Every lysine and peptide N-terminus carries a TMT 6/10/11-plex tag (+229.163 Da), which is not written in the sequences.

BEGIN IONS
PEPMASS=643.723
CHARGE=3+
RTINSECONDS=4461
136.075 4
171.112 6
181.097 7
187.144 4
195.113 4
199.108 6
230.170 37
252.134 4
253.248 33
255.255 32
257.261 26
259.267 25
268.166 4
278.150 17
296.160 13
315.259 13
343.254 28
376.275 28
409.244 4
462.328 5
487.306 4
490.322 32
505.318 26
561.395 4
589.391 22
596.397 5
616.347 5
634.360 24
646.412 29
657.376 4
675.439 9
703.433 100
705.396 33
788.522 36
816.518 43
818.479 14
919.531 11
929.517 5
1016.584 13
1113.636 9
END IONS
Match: IFVGGLPPTLAEEK
Match probability: 99%
Alternatives: nothing close
PTMs: only the fixed ones | Share of listed intensity explained: 80% | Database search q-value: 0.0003 | Observed mass: 1928.147 Da
Peaks accounted for: 703.433 (b5), 816.518 (b6), 230.170 (tag ion), 788.522 (a6), 705.396 (y4), 490.322 (b2), 646.412 (b4), 376.275 (y1), 343.254 (b1), 505.318 (y2), 634.360 (y3), 589.391 (b3), 278.150 (int(PPT-H2O)), 818.479 (y5), 1016.584 (y7), 296.160 (int(PPT)), 315.259 (a1), 919.531 (y6), 1113.636 (y8), 675.439 (a5), 181.097 (int(PT-H2O)), 199.108 (int(PT)), 171.112 (int(GL)), 462.328 (a2), 616.347 (y3-H2O), 195.113 (int(PP)), 487.306 (y2-H2O), 561.395 (a3), 268.166 (int(GLP)), 409.244 (int(LPPT))

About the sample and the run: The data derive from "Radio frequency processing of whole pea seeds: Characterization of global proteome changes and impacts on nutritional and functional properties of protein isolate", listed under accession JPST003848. In terms of species, the sample is from Lathyrus oleraceus subsp. oleraceus. Sample conditions: material: seed protein isolate. For digestion, trypsin was used. Source instrument: Q Exactive.